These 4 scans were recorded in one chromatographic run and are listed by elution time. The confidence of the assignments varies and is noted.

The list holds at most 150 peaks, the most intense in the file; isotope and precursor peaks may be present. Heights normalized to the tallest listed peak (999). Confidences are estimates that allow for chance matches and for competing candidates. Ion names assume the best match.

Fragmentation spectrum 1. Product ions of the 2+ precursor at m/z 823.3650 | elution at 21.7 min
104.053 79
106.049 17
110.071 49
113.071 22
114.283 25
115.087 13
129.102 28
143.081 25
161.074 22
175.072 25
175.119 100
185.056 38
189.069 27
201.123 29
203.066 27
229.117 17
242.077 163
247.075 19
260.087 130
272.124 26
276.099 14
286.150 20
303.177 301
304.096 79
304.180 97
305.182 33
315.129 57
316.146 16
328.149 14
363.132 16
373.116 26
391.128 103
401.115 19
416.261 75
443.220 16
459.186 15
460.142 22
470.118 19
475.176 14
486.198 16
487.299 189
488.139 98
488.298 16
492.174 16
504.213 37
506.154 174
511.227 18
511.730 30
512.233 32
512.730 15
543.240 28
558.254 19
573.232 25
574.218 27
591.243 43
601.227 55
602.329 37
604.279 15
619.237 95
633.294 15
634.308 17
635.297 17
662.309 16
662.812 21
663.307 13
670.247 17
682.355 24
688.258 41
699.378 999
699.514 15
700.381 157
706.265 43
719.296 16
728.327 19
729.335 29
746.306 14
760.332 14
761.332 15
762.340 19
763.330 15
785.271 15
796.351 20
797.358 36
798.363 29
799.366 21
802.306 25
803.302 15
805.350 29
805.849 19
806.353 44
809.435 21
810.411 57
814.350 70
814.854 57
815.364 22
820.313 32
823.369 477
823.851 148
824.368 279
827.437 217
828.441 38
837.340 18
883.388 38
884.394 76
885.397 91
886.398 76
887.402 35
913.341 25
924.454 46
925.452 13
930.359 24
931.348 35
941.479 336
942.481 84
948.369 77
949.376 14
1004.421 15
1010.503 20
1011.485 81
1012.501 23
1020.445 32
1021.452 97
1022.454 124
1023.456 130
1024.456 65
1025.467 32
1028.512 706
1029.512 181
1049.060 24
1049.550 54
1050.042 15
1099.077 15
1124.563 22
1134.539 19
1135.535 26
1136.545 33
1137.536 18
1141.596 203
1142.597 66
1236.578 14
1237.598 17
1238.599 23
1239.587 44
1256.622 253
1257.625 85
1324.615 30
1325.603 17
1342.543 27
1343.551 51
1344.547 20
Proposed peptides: no peptide assigned
Observed mass: 1644.715 Da

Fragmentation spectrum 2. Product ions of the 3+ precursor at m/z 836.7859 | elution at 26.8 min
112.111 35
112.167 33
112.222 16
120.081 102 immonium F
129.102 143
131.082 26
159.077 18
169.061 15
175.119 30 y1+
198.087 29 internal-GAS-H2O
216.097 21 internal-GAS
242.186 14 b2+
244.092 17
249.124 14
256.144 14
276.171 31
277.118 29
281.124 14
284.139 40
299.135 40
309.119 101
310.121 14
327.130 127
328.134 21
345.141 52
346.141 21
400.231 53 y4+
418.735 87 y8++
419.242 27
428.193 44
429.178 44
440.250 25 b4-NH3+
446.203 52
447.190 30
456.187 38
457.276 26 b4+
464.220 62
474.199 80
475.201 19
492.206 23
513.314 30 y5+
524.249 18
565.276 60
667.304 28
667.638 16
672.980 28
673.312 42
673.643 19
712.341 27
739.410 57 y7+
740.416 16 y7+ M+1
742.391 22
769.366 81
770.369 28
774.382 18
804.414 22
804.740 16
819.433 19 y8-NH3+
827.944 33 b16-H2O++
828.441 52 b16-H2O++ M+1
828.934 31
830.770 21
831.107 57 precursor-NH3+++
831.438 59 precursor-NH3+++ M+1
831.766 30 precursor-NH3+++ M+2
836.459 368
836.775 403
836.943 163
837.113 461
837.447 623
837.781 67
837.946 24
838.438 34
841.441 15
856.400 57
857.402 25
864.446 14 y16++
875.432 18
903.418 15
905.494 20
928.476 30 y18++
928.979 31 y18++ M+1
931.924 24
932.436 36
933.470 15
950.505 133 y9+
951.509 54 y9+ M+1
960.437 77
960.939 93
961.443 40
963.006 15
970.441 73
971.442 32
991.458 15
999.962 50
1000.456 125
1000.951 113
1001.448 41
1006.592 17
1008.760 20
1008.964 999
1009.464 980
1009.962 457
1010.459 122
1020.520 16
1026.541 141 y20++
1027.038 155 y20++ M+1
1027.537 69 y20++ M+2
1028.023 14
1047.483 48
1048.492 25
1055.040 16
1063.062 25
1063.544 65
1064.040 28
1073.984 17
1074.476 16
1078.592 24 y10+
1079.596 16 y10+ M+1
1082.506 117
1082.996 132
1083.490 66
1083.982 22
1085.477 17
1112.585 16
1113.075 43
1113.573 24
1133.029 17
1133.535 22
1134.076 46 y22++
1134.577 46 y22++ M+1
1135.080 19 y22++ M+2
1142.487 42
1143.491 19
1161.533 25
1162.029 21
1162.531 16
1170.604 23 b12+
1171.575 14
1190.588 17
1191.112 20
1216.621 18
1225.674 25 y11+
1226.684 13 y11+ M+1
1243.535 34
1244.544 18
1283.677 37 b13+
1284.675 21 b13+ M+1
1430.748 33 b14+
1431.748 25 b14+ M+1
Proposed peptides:
* KLSQPVGASAGC[+71.0371]IFKNPPEIPAGR (70%)
* something unlisted (30%)
Observed mass: 2507.336 Da

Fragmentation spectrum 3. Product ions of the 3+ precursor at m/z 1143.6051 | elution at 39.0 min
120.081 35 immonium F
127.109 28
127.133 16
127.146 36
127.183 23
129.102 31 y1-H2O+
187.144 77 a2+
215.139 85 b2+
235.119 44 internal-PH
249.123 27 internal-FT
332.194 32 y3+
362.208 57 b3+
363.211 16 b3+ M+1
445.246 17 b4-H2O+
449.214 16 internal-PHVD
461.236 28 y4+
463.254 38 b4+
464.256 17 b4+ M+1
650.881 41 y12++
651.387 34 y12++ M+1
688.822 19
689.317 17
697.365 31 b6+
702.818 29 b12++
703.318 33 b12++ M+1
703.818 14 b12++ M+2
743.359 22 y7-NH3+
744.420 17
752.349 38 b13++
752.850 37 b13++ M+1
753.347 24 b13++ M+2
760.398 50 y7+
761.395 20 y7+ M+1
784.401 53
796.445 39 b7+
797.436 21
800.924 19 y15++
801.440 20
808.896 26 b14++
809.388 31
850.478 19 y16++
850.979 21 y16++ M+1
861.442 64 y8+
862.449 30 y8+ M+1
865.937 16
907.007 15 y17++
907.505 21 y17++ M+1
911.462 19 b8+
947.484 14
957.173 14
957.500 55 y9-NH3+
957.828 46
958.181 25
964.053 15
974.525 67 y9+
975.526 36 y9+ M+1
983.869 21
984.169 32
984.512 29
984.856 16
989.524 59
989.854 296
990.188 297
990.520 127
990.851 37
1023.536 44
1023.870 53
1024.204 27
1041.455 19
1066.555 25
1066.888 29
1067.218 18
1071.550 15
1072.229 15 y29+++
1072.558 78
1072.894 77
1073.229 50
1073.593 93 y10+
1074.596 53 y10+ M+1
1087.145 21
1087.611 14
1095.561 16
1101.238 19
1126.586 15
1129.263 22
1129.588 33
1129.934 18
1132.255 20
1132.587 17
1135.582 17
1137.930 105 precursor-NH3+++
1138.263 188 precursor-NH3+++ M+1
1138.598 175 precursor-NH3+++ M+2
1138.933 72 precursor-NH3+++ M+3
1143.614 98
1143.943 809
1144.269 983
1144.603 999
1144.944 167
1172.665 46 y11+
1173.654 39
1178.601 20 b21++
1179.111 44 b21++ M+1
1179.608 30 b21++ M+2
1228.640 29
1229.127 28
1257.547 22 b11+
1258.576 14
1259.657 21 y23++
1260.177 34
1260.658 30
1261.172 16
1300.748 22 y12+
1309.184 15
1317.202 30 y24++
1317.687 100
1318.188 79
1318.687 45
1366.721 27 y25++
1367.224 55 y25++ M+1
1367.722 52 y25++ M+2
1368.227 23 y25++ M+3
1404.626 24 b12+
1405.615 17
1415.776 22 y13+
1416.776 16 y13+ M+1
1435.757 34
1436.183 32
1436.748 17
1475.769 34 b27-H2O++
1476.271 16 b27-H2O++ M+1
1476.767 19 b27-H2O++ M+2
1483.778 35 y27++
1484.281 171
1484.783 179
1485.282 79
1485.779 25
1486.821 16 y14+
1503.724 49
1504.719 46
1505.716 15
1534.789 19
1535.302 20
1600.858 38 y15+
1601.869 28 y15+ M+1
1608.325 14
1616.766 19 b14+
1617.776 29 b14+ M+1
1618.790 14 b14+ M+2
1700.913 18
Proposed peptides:
* TIFTPHVDC[+71.0371]GDFVIIVNADKVVLTGNKENAK (70%)
* something unlisted (30%)
Observed mass: 3427.793 Da

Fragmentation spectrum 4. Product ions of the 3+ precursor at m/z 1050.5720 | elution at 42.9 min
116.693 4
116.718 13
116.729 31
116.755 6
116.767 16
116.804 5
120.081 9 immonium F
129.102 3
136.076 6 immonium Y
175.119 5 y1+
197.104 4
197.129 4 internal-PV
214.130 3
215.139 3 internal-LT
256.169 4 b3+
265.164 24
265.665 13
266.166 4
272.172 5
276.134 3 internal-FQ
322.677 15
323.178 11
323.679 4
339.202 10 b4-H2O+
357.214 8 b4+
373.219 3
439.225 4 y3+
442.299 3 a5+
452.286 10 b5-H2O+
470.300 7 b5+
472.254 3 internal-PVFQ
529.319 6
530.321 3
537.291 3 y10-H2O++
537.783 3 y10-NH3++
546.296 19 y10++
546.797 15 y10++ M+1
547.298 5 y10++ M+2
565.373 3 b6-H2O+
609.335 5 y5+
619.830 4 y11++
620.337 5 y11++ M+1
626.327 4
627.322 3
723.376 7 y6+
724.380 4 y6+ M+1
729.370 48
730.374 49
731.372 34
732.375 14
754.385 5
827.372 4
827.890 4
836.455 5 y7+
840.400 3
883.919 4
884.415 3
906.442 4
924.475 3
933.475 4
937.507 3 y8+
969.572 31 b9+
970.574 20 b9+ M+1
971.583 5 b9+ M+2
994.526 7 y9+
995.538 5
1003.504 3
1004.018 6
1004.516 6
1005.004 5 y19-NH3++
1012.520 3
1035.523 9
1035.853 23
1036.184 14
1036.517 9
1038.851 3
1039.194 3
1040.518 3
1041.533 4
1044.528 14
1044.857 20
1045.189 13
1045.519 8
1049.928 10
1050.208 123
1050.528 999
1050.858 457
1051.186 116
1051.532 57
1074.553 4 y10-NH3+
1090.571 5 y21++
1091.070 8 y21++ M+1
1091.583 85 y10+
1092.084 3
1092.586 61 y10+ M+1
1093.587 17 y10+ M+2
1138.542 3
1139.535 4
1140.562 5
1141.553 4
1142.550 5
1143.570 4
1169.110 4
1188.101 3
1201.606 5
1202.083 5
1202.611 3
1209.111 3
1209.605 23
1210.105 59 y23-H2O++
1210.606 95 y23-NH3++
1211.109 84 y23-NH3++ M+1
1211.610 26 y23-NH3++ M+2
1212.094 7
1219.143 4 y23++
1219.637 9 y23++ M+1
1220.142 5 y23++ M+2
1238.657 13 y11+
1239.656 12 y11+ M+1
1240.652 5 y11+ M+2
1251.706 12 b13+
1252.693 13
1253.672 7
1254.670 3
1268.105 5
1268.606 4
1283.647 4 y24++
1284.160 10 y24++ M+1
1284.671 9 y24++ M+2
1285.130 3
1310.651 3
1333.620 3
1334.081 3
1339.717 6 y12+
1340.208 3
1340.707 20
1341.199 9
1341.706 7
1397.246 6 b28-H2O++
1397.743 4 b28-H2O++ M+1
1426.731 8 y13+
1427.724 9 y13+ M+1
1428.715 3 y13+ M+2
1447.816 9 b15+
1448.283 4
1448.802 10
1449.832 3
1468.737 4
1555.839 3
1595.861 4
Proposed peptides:
* AALTLLETRPGGAPVFQSTFPGTLNGLTYR at M+1 (65%)
* AALTLLETRPGGAPVFQ[+0.9840]STFPGTLNGLTYR (35%)
From protein: Uncharacterized protein (Amuc_1169, B2URA9) | Location: 422-451 | Taxon: Akkermansia muciniphila | Observed mass: 3148.694 Da (M+1 peak)

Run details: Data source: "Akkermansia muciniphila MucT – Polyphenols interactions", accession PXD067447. The sample material stems from Akkermansia muciniphila ATCC BAA-835. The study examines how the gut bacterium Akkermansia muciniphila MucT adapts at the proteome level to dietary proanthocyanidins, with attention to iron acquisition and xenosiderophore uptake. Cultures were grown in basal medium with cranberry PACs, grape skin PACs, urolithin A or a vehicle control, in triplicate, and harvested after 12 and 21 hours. Cell pellets lysed by sonication in Tris buffer, proteins reduced, alkylated and trypsin digested; peptides analysed by nanoLC-MS/MS on an nLC1000 with an Orbitrap Exploris 480. Conditions of this sample: strain: MucT (ATCC BAA-835); material: cells; medium: basal medium; treatment: vehicle control; time: 21 h. Protease for the digest: trypsin. Acquisition details: instrument Orbitrap Exploris 480, fragmentation HCD.